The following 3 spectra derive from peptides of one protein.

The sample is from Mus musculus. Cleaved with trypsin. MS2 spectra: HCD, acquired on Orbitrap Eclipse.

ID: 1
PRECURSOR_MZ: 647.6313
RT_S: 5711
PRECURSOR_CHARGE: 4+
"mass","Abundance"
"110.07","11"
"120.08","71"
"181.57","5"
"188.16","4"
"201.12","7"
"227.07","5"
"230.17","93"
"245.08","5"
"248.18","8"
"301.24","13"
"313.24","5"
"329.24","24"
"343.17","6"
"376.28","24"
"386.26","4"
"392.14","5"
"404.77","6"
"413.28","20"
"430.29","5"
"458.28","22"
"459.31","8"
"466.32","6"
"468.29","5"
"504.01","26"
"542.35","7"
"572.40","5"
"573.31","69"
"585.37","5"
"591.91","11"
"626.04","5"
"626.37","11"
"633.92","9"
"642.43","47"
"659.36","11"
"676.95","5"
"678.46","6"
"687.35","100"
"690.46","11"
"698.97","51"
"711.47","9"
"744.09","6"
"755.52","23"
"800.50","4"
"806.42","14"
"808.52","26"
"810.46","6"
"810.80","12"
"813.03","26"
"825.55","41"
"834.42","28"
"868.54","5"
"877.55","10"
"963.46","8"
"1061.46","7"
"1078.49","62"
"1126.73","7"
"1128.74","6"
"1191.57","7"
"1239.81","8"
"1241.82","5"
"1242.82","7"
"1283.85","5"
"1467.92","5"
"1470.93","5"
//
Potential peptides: {"(tmt)-VEDNFEDIITK(tmt)PPVRK(tmt)": 0.99}
Interpreted peaks:
120.08 → F immonium
227.07 → int ED-H2O
230.17 → cleaved tag
245.08 → int ED
301.24 → a1
329.24 → b1
376.28 → y1
392.14 → int FED
404.77 → y5-NH3 2+
413.28 → y5 2+
430.29 → a2
458.28 → b2
459.31 → int TK(tmt)
466.32 → y8 3+
504.01 → y9 3+
542.35 → y10 3+
572.40 → int ITK(tmt)
573.31 → b3
585.37 → y11 3+
591.91 → y6 2+
633.92 → y7-NH3 2+
642.43 → y7 2+
659.36 → a4
687.35 → b4
690.46 → y8-NH3 2+
698.97 → y8 2+
711.47 → y4-NH3
755.52 → y9 2+
806.42 → a5
808.52 → y5-NH3
813.03 → y10 2+
825.55 → y5
834.42 → b5
868.54 → y11-H2O 2+
877.55 → y11 2+
963.46 → b6
1061.46 → b7-NH3
1078.49 → b7
1191.57 → b8
1283.85 → y7

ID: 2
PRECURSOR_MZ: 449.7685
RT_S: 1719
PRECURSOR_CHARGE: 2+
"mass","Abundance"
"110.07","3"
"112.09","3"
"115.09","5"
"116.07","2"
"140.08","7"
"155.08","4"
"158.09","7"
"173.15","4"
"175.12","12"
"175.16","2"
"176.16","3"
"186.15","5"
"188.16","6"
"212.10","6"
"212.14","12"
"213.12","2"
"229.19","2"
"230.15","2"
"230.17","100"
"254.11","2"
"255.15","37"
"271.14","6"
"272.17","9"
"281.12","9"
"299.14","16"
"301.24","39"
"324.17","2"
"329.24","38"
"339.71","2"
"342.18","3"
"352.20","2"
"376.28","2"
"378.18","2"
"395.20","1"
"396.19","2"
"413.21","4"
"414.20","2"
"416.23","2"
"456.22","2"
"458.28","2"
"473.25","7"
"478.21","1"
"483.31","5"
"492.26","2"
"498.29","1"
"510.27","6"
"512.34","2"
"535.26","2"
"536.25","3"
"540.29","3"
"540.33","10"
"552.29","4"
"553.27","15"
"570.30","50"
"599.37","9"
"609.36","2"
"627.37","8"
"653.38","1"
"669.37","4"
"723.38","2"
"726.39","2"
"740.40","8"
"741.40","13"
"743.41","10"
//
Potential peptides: {"(tmt)-VPGGSPR": 0.99}
Interpreted peaks:
112.09 → R-NH3 immonium
155.08 → int PG
158.09 → y1-NH3
175.12 → y1
212.10 → int PGG
230.17 → cleaved tag
255.15 → y2-NH3
272.17 → y2
299.14 → int PGGS
301.24 → a1
329.24 → b1
342.18 → y3-NH3
396.19 → int PGGSP
416.23 → y4
456.22 → y5-NH3
473.25 → y5
483.31 → b3
512.34 → a4
540.33 → b4
552.29 → y6-H2O
553.27 → y6-NH3
570.30 → y6
599.37 → a5
609.36 → b5-H2O
627.37 → b5

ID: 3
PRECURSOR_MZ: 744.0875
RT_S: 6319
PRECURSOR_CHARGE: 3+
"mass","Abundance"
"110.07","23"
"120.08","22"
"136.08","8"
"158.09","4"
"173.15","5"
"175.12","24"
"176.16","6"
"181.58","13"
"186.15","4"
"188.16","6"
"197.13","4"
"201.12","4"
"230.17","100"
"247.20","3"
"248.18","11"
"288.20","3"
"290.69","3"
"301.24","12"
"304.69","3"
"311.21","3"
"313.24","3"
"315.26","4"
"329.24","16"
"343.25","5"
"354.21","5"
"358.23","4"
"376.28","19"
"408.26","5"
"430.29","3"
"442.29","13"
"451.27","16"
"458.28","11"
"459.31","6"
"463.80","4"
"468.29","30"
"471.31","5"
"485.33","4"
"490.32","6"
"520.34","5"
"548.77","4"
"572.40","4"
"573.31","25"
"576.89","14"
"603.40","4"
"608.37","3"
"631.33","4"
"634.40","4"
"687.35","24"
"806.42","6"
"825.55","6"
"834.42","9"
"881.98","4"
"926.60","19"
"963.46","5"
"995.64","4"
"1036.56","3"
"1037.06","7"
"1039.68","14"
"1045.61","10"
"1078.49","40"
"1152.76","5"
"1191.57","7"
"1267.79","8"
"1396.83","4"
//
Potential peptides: {"(tmt)-VEDNFEDIITK(tmt)PPVR": 0.99}
Interpreted peaks:
120.08 → F immonium
158.09 → y1-NH3
175.12 → y1
197.13 → int PV
230.17 → cleaved tag
301.24 → a1
329.24 → b1
354.21 → y3-NH3
430.29 → a2
451.27 → y4-NH3
458.28 → b2
459.31 → int TK(tmt)
463.80 → y6 2+
468.29 → y4
520.34 → y7 2+
572.40 → int ITK(tmt)
573.31 → b3
576.89 → y8 2+
634.40 → y9 2+
687.35 → b4
806.42 → a5
825.55 → y5
834.42 → b5
881.98 → b11 2+
926.60 → y6
963.46 → b6
1039.68 → y7
1078.49 → b7
1152.76 → y8
1191.57 → b8
1267.79 → y9
1396.83 → y10

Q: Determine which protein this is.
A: Cytoplasmic dynein 1 light intermediate chain 1 (Dync1li1, Q8R1Q8).

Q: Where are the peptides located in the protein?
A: VEDNFEDIITKPPVR (345-359), VEDNFEDIITKPPVRK (345-360), VPGGSPR (401-407).

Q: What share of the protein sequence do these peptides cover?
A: 4% of the sequence (23 out of 523 residues).